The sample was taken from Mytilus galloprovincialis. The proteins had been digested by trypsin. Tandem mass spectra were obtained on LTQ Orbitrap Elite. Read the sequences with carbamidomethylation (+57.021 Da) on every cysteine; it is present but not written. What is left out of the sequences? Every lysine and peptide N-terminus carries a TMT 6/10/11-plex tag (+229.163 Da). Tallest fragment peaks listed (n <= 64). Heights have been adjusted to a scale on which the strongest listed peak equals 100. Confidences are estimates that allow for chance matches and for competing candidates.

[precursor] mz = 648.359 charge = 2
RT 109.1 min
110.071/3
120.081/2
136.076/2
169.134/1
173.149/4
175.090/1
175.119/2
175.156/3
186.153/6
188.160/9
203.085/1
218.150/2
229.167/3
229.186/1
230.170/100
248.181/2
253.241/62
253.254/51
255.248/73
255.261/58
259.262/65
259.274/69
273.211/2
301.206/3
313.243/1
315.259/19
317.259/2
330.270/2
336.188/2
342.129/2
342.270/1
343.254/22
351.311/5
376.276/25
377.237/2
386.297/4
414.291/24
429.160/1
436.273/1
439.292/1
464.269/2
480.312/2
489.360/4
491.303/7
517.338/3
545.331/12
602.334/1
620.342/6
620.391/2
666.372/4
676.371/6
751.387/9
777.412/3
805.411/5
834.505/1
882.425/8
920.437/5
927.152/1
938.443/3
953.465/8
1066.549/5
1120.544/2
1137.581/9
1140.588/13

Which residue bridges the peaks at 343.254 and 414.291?
It works out to 71.037, which fits alanine (A) (residue mass 71.037).

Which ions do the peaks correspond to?
376.276 y_1 +K | 491.303 y_2 +D | 620.342 y_3 +E | 751.387 y_4 +M | 882.425 y_5 +M | 953.465 y_6 +A | 343.254 b_1 +L | 414.291 b_2 +A | 545.331 b_3 +M | 676.371 b_4 +M | 805.411 b_5 +E | 920.437 b_6 +D | 602.334 y_3-H2O | 315.259 a_1 | 386.297 a_2 | 517.338 a_3 | 230.170 intact tag

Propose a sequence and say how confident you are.
LAMMEDK
Chance of being right: 99%

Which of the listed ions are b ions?
b1, b2, b3, b4, b5 and b6.

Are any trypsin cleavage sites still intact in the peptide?
Missed cleavages: none.

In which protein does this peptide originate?
Succinate dehydrogenase [ubiquinone] iron-sulfur subunit, mitochondrial (MGAL_10B013957, A0A8B6BH70), residues 231 to 237.